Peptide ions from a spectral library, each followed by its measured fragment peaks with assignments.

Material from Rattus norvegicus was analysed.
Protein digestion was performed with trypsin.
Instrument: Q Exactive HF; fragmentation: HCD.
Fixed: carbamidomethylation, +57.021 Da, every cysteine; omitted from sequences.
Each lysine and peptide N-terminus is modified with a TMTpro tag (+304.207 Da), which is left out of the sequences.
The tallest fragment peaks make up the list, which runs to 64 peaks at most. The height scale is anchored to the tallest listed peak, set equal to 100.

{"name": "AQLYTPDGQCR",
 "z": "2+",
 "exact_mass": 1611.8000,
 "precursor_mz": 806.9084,
 "peak_mz": [136.08,158.09,173.15,174.15,175.12,179.17,183.08,186.09,203.06,213.09,230.17,233.18,248.19,270.11,287.13,301.10,304.02,304.03,305.21,318.12,323.22,335.15,346.12,348.26,370.17,376.25,388.29,390.30,393.28,398.17,404.28,418.30,429.22,451.32,461.30,476.32,485.19,486.18,503.20,504.31,505.29,505.33,520.23,535.27,589.40,617.39,618.23,645.42,666.41,672.27,715.28,732.31,780.46,816.33,833.36,881.50,996.42,1109.50,1413.65,1438.65,1451.66,1452.66,1455.68,1457.69],
 "intensity": [4,6,3,3,27,2,2,3,2,4,21,6,3,5,6,3,13,3,24,16,4,4,2,11,2,21,7,3,3,7,3,4,3,9,2,6,4,4,6,22,2,3,100,2,4,11,3,3,3,3,6,7,7,3,4,4,4,4,3,3,4,6,9,11],
 "ion": ["Imm-Y","y1-NH3","","","y1","","","internal GQ","","internal PD","","","","internal PDG","","","","","cleaved tag","y2-NH3","","y2","internal GQC","a1","","b1","","","","internal PDGQ","","","","","","a2","","","y4-NH3","b2","","","y4","","a3","b3","y5-NH3","","","","y6-NH3","y6","b4","y7-NH3","y7","b5","y8","y9","","","","","",""]}
Posterior probability: 0.99

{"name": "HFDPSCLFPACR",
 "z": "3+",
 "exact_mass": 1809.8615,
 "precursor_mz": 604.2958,
 "peak_mz": [120.08,136.08,141.10,157.10,158.09,159.09,167.08,169.10,175.12,185.09,207.64,210.33,217.13,221.64,222.15,230.17,233.18,236.10,246.13,246.15,248.19,305.21,318.12,323.23,327.11,329.13,344.19,345.12,352.69,368.23,388.29,389.16,390.30,406.19,414.28,418.30,431.29,433.27,442.27,451.32,463.30,468.28,475.32,486.21,491.29,503.24,519.29,532.34,533.32,562.33,564.40,589.34,596.34,598.39,633.28,635.35,650.31,691.37,704.37,763.39,806.40,923.42,1010.45,1107.51],
 "intensity": [100,9,4,7,7,10,5,7,25,9,27,8,4,16,23,24,6,6,9,54,8,45,12,10,9,6,7,6,57,10,8,5,7,5,18,18,16,5,48,63,16,6,5,19,34,46,12,5,4,9,14,7,10,12,5,6,22,8,36,13,6,8,8,7],
 "ion": ["Imm-F","","internal PA-CO","internal PS-CO","y1-NH3","","internal PS-H2O","internal PA","y1","internal PS","","","","b1^2","","","","","","","","cleaved tag","y2-NH3","","internal PSC-H2O","internal PAC","","internal PSC","b3^2","","","y3-NH3","","y3","a1","","","","b1","","","","","y4-NH3","","y4","","","","","","b2","","","y5-NH3","","y5","","b3","y6","","y7","y8","y9"]}
Posterior probability: 0.99

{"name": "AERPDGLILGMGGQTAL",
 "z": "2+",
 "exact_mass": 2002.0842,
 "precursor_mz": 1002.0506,
 "peak_mz": [145.10,173.09,185.09,186.09,203.14,210.29,212.10,226.12,230.17,233.18,235.12,243.11,269.12,294.18,304.03,305.21,348.26,376.25,406.26,407.27,418.30,437.24,451.32,504.31,505.29,522.29,564.84,575.38,578.83,579.34,598.39,603.38,605.36,635.38,635.88,644.37,661.40,663.89,664.39,715.91,716.35,718.36,729.91,757.92,758.42,786.43,786.93,794.94,795.44,801.49,836.96,850.46,850.96,873.48,892.48,1026.55,1043.58,1128.67,1129.67,1156.67,1241.75,1242.76,1327.77,1430.82],
 "intensity": [59,52,18,24,24,38,25,17,68,19,17,31,21,17,18,52,16,75,19,23,32,56,41,83,18,25,19,22,30,34,23,63,25,20,29,19,28,46,60,18,18,25,24,21,29,20,42,29,45,17,39,18,66,100,25,22,19,29,32,21,22,28,22,29],
 "ion": ["","","","","y2","","","","","","","internal GGQ","","","","cleaved tag","a1","b1","","","","","","","b2","","","","b8^2","b8^2 13C","","","","b9^2","b9^2 13C","b3-NH3","b3","b10^2","b10^2 13C","","","","","b12^2","b12^2 13C","b13^2","","","","","","b14^2","","b5","","b7-NH3","b7","a8","a8 13C","b8","","","",""]}
Posterior probability: 0.99

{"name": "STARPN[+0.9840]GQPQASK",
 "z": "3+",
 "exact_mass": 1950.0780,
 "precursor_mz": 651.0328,
 "peak_mz": [136.08,158.09,175.12,179.17,213.09,226.12,230.17,232.18,233.18,287.14,297.16,304.03,305.21,360.72,362.24,388.29,392.25,419.26,430.77,442.27,451.32,466.76,478.28,493.29,518.31,518.34,518.65,538.35,545.30,548.30,551.29,552.37,580.36,609.39,623.40,677.34,678.34,698.91,699.44,703.41,748.38,771.37,772.37,775.39,776.39,777.39,834.50,895.98,897.98,932.51,996.53,1019.58,1117.59,1139.61,1140.61,1143.62,1144.62,1145.63,1629.81,1630.81,1636.82,1637.82,1638.84,1641.83],
 "intensity": [20,12,67,10,11,12,100,11,37,10,10,28,58,12,10,20,11,14,14,16,66,93,12,12,10,10,12,34,9,12,12,11,10,27,12,13,13,10,10,26,10,22,35,24,28,32,35,16,21,30,11,17,10,18,32,30,33,41,11,16,11,12,14,10],
 "ion": ["","","","","","","","","","internal QAS","internal PQA","","cleaved tag","b4^2","","","b1","","","","y1","b6^2","","b2","","","","y2","","","","","","y3","","","","","","b4-NH3","","","","","","","y5","","","b6","","y7","b8","","","","","","","","","","",""]}
Posterior probability: 0.98

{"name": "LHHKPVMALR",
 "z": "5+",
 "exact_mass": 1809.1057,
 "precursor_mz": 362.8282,
 "peak_mz": [155.09,156.11,157.13,158.09,169.13,175.09,175.12,185.13,203.08,209.83,222.15,229.13,230.17,231.48,251.05,271.18,271.69,275.12,278.18,285.69,288.20,299.69,303.71,304.02,304.21,305.21,322.24,324.20,324.72,332.71,342.21,345.21,346.21,346.71,355.22,359.24,365.91,366.25,375.24,375.58,387.28,388.29,390.30,405.31,407.93,418.30,431.62,451.32,461.30,473.25,490.28,511.37,527.36,548.86,554.35,555.36,558.36,562.86,570.37,589.35,598.36,629.43,692.42,709.44],
 "intensity": [3,8,16,15,27,4,55,8,5,13,3,2,5,3,9,15,8,3,6,5,26,3,2,5,5,84,3,6,3,23,4,3,3,26,4,74,2,13,4,36,5,70,14,3,4,55,2,2,15,3,28,2,26,3,7,100,5,8,2,5,2,3,2,4],
 "ion": ["","","internal AL-CO","y1-NH3","","internal MA-CO","y1","internal AL","internal MA","","","","","b3^3","","y2-NH3","","internal HH","b2^2","","y2","","","","","cleaved tag","","","","","y3-NH3","","","b3^2","","y3","","","","b4^3","","","a1","","b5^3","b1","","","","y4-NH3","y4","","a2","","b4-NH3^2","b2","","b4^2","internal HK","y5","","internal KPV","b3",""]}
Posterior probability: 0.99

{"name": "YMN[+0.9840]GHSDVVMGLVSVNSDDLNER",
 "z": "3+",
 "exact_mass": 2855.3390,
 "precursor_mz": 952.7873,
 "peak_mz": [136.06,158.09,159.11,175.12,187.11,195.09,230.17,282.12,305.21,340.12,376.25,379.14,397.15,401.18,418.20,431.71,432.14,440.28,440.72,451.32,454.72,463.28,468.28,484.23,489.23,498.23,510.75,512.17,519.75,531.29,537.74,546.74,555.24,555.75,582.28,591.28,596.27,599.32,605.28,617.33,640.82,645.81,646.31,654.81,714.34,743.37,748.85,771.37,818.47,848.37,908.43,945.39,962.42,1061.48,1110.48,1148.52,1247.59,1417.69,1529.85,1548.73,1743.95,1744.95,1747.97,1748.97],
 "intensity": [12,2,2,11,2,2,4,2,3,3,4,2,4,3,2,4,2,2,12,2,17,2,8,4,3,9,2,3,2,17,3,26,4,100,6,19,5,9,28,2,2,2,13,8,12,3,3,20,2,3,2,2,6,4,2,11,6,4,2,3,2,4,2,3],
 "ion": ["","y1-NH3","internal VS-CO","y1","internal VS","internal GH","","internal GHS","cleaved tag","internal HSD","","","internal N[+0.9840]GHS","y3-NH3","y3","","internal NSDD","a1","","","b5^2","","b1","","b6-H2O^2","b6^2","","","","y4","","b7-H2O^2","","b7^2","","","b8-H2O^2","b2","b8^2","","","b9-H2O^2","y5","b9^2","b3","a4","b11^2","b4","","y7","b5","y8-NH3","y8","y9","b7","y10","y11","y13","","y14","","","",""]}
Posterior probability: 0.99